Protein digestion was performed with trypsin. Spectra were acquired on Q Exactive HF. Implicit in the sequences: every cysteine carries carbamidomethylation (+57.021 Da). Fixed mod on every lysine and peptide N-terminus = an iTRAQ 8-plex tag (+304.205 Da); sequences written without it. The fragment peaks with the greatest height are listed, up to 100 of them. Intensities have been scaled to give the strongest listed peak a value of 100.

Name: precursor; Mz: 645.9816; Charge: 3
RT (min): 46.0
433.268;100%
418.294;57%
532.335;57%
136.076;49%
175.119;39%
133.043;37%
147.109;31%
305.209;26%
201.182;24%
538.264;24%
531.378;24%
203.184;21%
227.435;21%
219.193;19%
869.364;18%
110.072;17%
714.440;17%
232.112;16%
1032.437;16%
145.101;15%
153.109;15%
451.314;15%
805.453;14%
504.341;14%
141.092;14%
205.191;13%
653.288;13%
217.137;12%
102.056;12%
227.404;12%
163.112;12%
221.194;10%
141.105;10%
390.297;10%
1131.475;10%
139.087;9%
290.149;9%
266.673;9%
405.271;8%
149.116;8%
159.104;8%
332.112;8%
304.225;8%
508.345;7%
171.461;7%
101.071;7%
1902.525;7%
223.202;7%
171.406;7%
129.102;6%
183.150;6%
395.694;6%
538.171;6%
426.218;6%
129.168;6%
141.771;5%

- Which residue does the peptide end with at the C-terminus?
  Arginine [R].

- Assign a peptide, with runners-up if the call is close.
  - QVICVYTDDFTDR: near certain

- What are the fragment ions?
  imm(Q) 101.071, imm(C(cam)) 133.043, imm(Y) 136.076, y1 175.119, y2 290.149, a1 405.271, b1 433.268, a2 504.341, b2 532.335, y4 538.264, y5 653.288, b4 805.453, y7 869.364, y8 1032.437, y9 1131.475

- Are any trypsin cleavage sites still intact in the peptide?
  Missed sites: 0.

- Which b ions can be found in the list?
  b1, b2 and b4.

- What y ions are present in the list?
  y1, y2, y4, y5, y7, y8 and y9.

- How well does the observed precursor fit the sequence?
  Error in ppm: -6.2 (calculated m/z 645.9856).